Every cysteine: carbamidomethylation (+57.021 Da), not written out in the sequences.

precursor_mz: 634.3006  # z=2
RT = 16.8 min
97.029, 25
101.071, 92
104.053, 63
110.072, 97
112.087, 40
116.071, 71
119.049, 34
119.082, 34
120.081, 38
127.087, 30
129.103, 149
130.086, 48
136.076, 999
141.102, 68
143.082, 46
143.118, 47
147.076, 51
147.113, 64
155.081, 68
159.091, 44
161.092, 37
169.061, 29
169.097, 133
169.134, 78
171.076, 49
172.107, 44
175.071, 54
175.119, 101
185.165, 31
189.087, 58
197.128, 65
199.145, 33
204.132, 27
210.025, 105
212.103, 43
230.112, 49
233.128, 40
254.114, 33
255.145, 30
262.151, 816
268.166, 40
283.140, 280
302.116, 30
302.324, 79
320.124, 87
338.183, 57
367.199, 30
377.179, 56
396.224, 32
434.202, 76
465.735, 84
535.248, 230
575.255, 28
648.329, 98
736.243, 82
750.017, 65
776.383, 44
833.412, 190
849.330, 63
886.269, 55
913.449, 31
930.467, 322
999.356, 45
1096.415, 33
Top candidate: SSYPGQITGNMI
Confidence in the match: very high
Molecular formula: C54H86N14O19S; Theoretical neutral mass: 1266.5914 Da; Error: -3.8 ppm; Intensity explained: 39%; Organism: Sus scrofa; Peptide ends: one end was not made by the enzyme
Peak identities: {"101.071": "Q immonium", "104.053": "M immonium", "136.076": "Y immonium", "147.076": "a2", "175.071": "b2", "320.124": "b3-H2O", "377.179": "y3", "434.202": "y4", "535.248": "y5", "648.329": "y6", "776.383": "y7", "833.412": "y8", "913.449": "y9-NH3", "930.467": "y9"}

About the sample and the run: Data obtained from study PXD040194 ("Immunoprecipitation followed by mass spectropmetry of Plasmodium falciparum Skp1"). Sample source (organism): Plasmodium falciparum 3D7. The proteins were cleaved with trypsin. The instrument in this experiment was Q Exactive HF; ions were fragmented by HCD.